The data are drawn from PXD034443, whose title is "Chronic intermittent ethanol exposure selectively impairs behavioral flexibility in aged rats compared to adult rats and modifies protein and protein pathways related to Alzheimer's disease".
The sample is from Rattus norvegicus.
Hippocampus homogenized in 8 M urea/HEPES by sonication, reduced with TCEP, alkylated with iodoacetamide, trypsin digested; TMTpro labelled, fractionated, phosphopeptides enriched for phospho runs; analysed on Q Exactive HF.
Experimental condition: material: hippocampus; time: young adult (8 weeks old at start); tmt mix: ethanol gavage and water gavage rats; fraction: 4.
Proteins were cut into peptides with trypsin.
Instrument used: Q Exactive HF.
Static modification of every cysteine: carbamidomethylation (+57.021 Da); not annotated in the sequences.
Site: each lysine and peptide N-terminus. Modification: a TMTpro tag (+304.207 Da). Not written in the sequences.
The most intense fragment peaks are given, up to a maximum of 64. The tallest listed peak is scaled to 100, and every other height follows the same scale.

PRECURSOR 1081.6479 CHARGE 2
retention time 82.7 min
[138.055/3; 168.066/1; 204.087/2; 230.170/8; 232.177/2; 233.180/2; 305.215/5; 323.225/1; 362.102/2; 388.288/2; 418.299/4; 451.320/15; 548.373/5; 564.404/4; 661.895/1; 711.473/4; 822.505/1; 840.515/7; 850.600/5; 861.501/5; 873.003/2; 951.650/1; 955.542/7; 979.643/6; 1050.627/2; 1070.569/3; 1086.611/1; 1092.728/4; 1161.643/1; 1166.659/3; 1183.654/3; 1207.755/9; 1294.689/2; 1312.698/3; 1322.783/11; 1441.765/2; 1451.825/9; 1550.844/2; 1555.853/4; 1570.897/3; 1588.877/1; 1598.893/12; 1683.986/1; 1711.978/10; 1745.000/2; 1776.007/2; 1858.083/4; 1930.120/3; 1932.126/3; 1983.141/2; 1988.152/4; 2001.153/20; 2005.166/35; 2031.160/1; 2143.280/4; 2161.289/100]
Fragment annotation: 451.320 [y1+]; 564.404 [y2+]; 711.473 [y3+]; 840.515 [y4+]; 955.542 [y5+]; 1070.569 [y6+]; 1183.654 [y7+]; 1312.698 [y8+]; 1745.000 [y9+]; 873.003 [y9++]; 418.299 [b1+]; 850.600 [b2+]; 979.643 [b3+]; 1092.728 [b4+]; 1207.755 [b5+]; 1322.783 [b6+]; 661.895 [b6++]; 1451.825 [b7+]; 1598.893 [b8+]; 1711.978 [b9+]; 822.505 [y4-H2O+]; 1294.689 [y8-H2O+]; 951.650 [a3+]; 1570.897 [a8+]; 1683.986 [a9+]; 305.215 [intact tag]
Peptide candidates: {"LKEIDDEFIK": "near certain, 99%"}
Modifications: only the fixed ones
Precursor mass error: -0.2 ppm
Explained intensity: 37%
Cleavages seen: 9 of 9
From protein: Atlastin-1 (Atl1, Q6PST4)
Taxon: Rattus norvegicus
Observed mass: 2161.281 Da